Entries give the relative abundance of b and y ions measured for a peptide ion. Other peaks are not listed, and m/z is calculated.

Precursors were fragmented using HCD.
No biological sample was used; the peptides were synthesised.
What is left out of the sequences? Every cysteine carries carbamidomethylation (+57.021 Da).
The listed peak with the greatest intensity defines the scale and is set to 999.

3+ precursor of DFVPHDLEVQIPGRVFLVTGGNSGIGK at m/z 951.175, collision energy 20
147.113 40 <y1+> / 204.134 60 <y2+> / 263.103 345 <b2+> / 362.171 193 <b3+> / 374.240 23 <y4+> / 596.283 26 <b5+>
689.358 49 <y8+> / 711.310 52 <b6+> / 779.939 253 <y16++> / 790.405 88 <y9+> / 802.415 46 <b14++> / 836.481 39 <y17++>
889.474 39 <y10+> / 900.510 135 <y18++> / 925.483 36 <b16++> / 953.436 37 <b8+> / 1002.558 25 <y11+> / 1014.565 105 <y20++>
1031.560 44 <b18++> / 1071.108 70 <y21++> / 1128.621 140 <y22++> / 1149.626 999 <y12+> / 1196.126 26 <b22++> / 1197.150 71 <y23++>
1245.677 597 <y24++> / 1293.647 43 <b11+> / 1324.695 54 <b25++>

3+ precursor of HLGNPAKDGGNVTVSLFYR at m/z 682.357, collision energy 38
175.119 999 <y1+> / 251.150 549 <b2+> / 422.215 448 <b4+> / 485.251 167 <y3+> / 590.305 208 <b6+> / 631.318 136 <b13++>
685.367 472 <y5+> / 728.383 168 <y13++> / 784.435 344 <y6+> / 885.483 508 <y7+> / 984.551 286 <y8+> / 1098.594 208 <y9+>
1212.637 181 <y11+> / 1327.664 202 <y12+>

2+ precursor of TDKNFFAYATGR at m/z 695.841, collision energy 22
217.082 24 <b2+> / 232.140 77 <y2+> / 333.188 100 <y3+> / 345.177 211 <b3+> / 404.225 270 <y4+> / 459.220 324 <b4+>
567.289 321 <y5+> / 587.804 999 <y10++> / 606.288 351 <b5+> / 638.326 373 <y6+> / 645.317 122 <y11++> / 753.357 171 <b6+>
785.394 766 <y7+> / 824.394 130 <b7+> / 932.462 556 <y8+> / 987.457 47 <b8+> / 1046.505 780 <y9+> / 1058.494 30 <b9+>
1159.542 27 <b10+> / 1174.600 28 <y10+>

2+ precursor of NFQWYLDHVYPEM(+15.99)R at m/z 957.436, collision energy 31
175.119 114 <y1+> / 262.119 297 <b2+> / 322.154 255 <y2+> / 390.177 999 <b3+> / 474.224 53 <y7++> / 548.250 608 <y4+>
576.257 363 <b4+> / 711.313 444 <y5+> / 739.320 110 <b5+> / 762.851 122 <y11++> / 810.381 185 <y6+> / 947.440 284 <y7+>
1062.467 181 <y8+> / 1104.490 146 <b8+> / 1175.551 208 <y9+> / 1203.558 240 <b9+> / 1338.615 146 <y10+> / 1366.621 166 <b10+>
1524.694 106 <y11+>

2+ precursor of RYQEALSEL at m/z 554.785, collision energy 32
132.102 429 <y1+> / 261.145 78 <y2+> / 289.140 74 <b4++> / 320.172 21 <b2+> / 324.659 95 <b5++> / 348.177 93 <y3+>
424.717 49 <b7++> / 448.230 81 <b3+> / 577.273 489 <b4+> / 648.310 940 <b5+> / 761.394 999 <b6+> / 848.426 612 <b7+>
977.469 733 <b8+>

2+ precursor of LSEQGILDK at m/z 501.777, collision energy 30
147.113 91 <y1+> / 201.123 243 <b2+> / 262.140 192 <y2+> / 330.166 10 <b3+> / 337.198 5 <y6++> / 375.224 318 <y3+>
401.719 10 <y7++> / 445.235 31 <y8++> / 458.225 11 <b4+> / 488.308 41 <y4+> / 515.246 64 <b5+> / 545.329 349 <y5+>
628.330 35 <b6+> / 673.388 214 <y6+> / 802.430 553 <y7+> / 889.463 999 <y8+>

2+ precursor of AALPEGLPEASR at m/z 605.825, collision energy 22
143.081 17 <b2+> / 175.119 1 <y1+> / 256.166 80 <b3+> / 262.151 2 <y2+> / 333.188 3 <y3+> / 353.218 5 <b4+>
429.719 1 <y8++> / 462.231 1 <y4+> / 478.246 999 <y9++> / 482.261 7 <b5+> / 534.788 150 <y10++> / 539.282 8 <b6+>
559.283 72 <y5+> / 570.306 2 <y11++> / 652.366 23 <b7+> / 672.367 6 <y6+> / 729.389 22 <y7+> / 749.419 1 <b8+>
858.432 10 <y8+> / 878.462 1 <b9+> / 949.499 1 <b10+> / 955.484 128 <y9+> / 1036.531 1 <b11+> / 1068.568 2 <y10+>

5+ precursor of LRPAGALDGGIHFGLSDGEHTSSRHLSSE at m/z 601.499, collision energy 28
148.060 69 <y1+> / 235.092 61 <y2+> / 248.156 19 <b5++> / 270.192 47 <b2+> / 283.674 87 <b6++> / 340.216 40 <b7++>
438.282 18 <b4+> / 442.873 23 <y12+++> / 495.304 264 <b5+> / 502.244 15 <y9++> / 510.226 15 <y14+++> / 566.341 999 <b6+>
570.773 71 <y10++> / 572.267 39 <y5+> / 578.969 40 <b18+++> / 579.823 34 <b12++> / 661.637 126 <y18+++> / 663.805 135 <y12++>
679.425 63 <b7+> / 699.331 16 <y19+++> / 718.338 55 <y20+++> / 721.319 57 <y13++> / 728.369 32 <y6+> / 730.363 14 <b22+++>
737.346 334 <y21+++> / 764.835 64 <y14++> / 775.688 723 <y22+++> / 794.452 82 <b8+> / 811.407 16 <b24+++> / 813.383 155 <y23+++>
815.401 23 <y7+> / 821.377 20 <y15++> / 839.439 36 <b17++> / 849.888 120 <y16++> / 867.950 57 <b18++> / 902.433 73 <y8+>
923.422 123 <y17++> / 932.471 29 <b19++> / 991.951 62 <y18++> / 1003.480 66 <y9+>

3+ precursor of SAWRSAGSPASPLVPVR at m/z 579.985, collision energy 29
159.076 65 <b2+> / 175.119 119 <y1+> / 186.124 59 <y3++> / 330.167 27 <b6++> / 340.726 577 <y6++> / 371.240 387 <y3+>
384.242 151 <y7++> / 402.193 34 <b8++> / 450.720 143 <b9++> / 468.287 111 <y9++> / 470.309 277 <y4+> / 486.238 151 <b10++>
501.257 35 <b4+> / 529.754 76 <b11++> / 578.281 46 <b12++> / 583.393 289 <y5+> / 634.823 30 <b13++> / 659.326 83 <b6+>
680.445 999 <y6+> / 716.347 82 <b7+> / 767.477 285 <y7+> / 790.439 100 <y15++> / 803.379 516 <b8+> / 838.515 112 <y8+>
935.567 39 <y9+> / 971.469 253 <b10+> / 1058.501 329 <b11+>